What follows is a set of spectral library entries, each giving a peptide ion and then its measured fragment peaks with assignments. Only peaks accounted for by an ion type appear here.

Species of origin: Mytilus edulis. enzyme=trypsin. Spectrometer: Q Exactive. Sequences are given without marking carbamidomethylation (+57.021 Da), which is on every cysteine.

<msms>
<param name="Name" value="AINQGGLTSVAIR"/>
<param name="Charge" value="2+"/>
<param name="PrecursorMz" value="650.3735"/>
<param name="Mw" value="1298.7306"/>
<masses>115.050 157.133 158.092 175.119 185.128 200.139 228.134 243.109 359.239 545.341 646.387 759.472 816.492 873.514 984.544 1001.572 1115.612</masses>
<heights>10 43 8 52 19 24 11 17 11 20 42 12 31 100 10 27 27</heights>
<assignment>"internal GG" "a2" "y1-NH3" "y1" "b2" "internal IN-CO" "internal IN" "internal NQ" "y3" "y5" "y6" "y7" "y8" "y9" "y10-NH3" "y10" "y11"</assignment>
</msms>
Confidence in the match: very strong, 99%

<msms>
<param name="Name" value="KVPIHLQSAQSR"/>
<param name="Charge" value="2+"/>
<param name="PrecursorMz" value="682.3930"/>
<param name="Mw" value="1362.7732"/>
<masses>110.071 175.119 211.144 223.154 251.150 348.202 463.743 548.277 559.807 568.812 618.342 676.338 789.420 926.477 1039.548 1136.618</masses>
<heights>36 16 7 7 11 28 95 20 11 100 5 54 53 45 8 61</heights>
<assignment>"imm H" "y1" "b2-NH3" "internal IH-CO" "internal IH" "internal PIH" "y8++" "y5" "y10-H2O++" "y10++" "y11++" "y6" "y7" "y8" "y9" "y10"</assignment>
</msms>
Confidence in the match: very strong, 99%